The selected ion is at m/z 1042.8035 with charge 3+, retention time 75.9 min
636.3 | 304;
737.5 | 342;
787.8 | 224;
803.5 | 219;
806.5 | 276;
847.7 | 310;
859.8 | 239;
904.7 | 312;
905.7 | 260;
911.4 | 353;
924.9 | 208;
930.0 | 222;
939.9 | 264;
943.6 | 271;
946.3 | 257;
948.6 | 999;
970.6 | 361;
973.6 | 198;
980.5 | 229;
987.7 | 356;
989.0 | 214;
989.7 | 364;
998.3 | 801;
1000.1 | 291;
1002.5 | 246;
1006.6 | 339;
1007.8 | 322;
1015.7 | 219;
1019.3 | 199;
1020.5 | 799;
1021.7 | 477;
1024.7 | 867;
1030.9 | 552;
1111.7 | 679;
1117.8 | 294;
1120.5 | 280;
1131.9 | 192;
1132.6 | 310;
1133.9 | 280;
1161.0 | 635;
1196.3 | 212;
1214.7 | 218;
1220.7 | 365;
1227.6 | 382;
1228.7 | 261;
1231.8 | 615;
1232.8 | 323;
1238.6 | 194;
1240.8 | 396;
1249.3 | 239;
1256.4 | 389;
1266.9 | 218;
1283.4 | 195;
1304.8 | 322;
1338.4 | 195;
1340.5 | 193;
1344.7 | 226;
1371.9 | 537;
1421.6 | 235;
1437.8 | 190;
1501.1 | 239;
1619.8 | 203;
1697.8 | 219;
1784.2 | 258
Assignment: VADDLYEVQVVSWYDNENSYTSQM[Oxidation]VR, probable
PTMs: oxidation on M24
Formula: C136H200N34O49S
Calculated mass: 3125.3924 Da
Intensity explained: 32%
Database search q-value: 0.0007
Residues the ladder does not order: V1-D3, D4-E7, Q9-V10, S12-D15, N16-N18, S19-Y20, S22-R26
Identified fragments: y5 (636.3), y6 (737.5), y8 (987.7), y11 (1344.7), y15++ (948.6), y16++ (998.3), y18++ (1111.7), y19++ (1161.0), y23++ (1421.6), b7 (806.5), b10 (1132.6), b11 (1231.8), y16-H2O++ (989.0), b9-H2O (1015.7), b11-NH3 (1214.7), b11 M+1 (1232.8)

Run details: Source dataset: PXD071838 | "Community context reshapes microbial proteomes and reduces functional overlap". Protein digestion was performed with trypsin. The method of fragmentation was CID. Fragment m/z values are accurate only to about 0.5.